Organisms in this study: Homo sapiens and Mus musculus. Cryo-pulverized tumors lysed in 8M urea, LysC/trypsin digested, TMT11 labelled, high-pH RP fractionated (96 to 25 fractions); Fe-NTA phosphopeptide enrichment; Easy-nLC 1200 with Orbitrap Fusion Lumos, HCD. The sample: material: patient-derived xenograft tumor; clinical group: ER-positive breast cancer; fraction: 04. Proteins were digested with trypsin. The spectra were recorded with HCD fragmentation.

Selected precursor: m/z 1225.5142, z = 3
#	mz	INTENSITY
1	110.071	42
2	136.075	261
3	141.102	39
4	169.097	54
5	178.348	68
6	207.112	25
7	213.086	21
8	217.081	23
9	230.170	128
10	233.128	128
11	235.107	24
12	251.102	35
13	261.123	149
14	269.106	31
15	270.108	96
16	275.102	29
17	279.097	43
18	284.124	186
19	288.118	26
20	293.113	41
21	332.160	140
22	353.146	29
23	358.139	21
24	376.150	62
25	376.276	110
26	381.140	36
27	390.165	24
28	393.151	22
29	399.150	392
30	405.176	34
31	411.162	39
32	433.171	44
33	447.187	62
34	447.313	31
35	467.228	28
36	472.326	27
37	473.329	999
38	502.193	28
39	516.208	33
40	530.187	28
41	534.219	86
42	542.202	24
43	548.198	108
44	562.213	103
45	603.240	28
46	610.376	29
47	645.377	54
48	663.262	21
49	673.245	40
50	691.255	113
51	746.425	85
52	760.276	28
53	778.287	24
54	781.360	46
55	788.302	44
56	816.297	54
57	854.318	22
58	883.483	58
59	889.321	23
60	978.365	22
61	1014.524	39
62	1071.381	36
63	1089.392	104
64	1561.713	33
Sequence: (+42.01)-SYPADDYESEAAYDPYAYPGDYDMHTGDPK(+229.16)
Est. probability: 90%
Mods: acetylation on the N-terminus and a TMT 6/10/11-plex tag on K30; Chemical formula: C161[13C]4H221N34[15N]O59S; Error: +0.4 ppm; Intensity explained: 82%; Backbone bonds with an ion: 11 of 29; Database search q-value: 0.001; Organism: Mus musculus
Annotated peaks: y1 (376.276), y2 (473.329), y4 (645.377), y5 (746.425), y6 (883.483), y7 (1014.524), y12 (1561.713), y12^2 (781.360), b2 (293.113), b3 (390.165), b6 (691.255), b7 (854.318), b2-18 (275.102), b6-18 (673.245), a6 (663.262), internal-PA-28 (141.102), internal-PA (169.097), internal-AY-28 (207.112), internal-DP (213.086), internal-ES (217.081), internal-YP-28 (233.128), internal-AY (235.107), internal-DY-28 (251.102), internal-YP (261.123), internal-MH (269.106), internal-PGD (270.108), internal-DY (279.097), internal-PAD (284.124), internal-SEA (288.118), internal-YPA (332.160), internal-YDP (376.150), internal-PADD (399.150), internal-HTGD (411.162), internal-YPGD (433.171), internal-YPAD (447.187), internal-PGDYD (548.198), internal-PADDY (562.213), immonium H (110.071), immonium Y (136.075), tag ion (230.170)